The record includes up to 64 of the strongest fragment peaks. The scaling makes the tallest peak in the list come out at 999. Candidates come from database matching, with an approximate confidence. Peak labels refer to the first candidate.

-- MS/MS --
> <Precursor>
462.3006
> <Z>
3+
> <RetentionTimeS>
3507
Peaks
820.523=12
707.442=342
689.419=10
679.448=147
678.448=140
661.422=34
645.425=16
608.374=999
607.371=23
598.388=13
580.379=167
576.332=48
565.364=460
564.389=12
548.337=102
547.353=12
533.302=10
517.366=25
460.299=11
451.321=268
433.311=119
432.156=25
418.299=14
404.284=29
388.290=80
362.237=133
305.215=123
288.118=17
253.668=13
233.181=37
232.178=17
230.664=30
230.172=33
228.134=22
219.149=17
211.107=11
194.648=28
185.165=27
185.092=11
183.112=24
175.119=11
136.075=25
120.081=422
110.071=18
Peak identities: y1 at 451.321, y2 at 565.364, y3 at 678.448, b1 at 362.237, b3 at 608.374, b4 at 707.442, b5 at 820.523, y2-H2O at 547.353, y2-NH3 at 548.337, y3-NH3 at 661.422, a2 at 433.311, a3 at 580.379, a4 at 679.448, internal LN at 228.134, Imm-F at 120.081, intact tag at 305.215
Peptide candidates:
* [+304.2071]-GVFVLNK[+304.2071]	probable, 95%
Modified residues: a TMTpro tag on the N-terminus and a TMTpro tag on K7; Calculated mass: 1383.8735 Da; Matched intensity: 85%; Bonds covered: 5 of 6; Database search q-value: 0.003; Measured neutral mass: 1383.880 Da

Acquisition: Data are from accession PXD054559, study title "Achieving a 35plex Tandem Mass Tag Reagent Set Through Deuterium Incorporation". Sampled organism(s): Homo sapiens. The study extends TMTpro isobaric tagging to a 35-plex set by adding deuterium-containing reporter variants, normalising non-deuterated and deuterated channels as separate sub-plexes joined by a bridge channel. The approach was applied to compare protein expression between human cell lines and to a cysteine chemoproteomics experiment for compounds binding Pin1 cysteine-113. Recorded for this sample: material: cells. Enzyme used for proteolysis: trypsin. The technique used to fragment the peptides was HCD.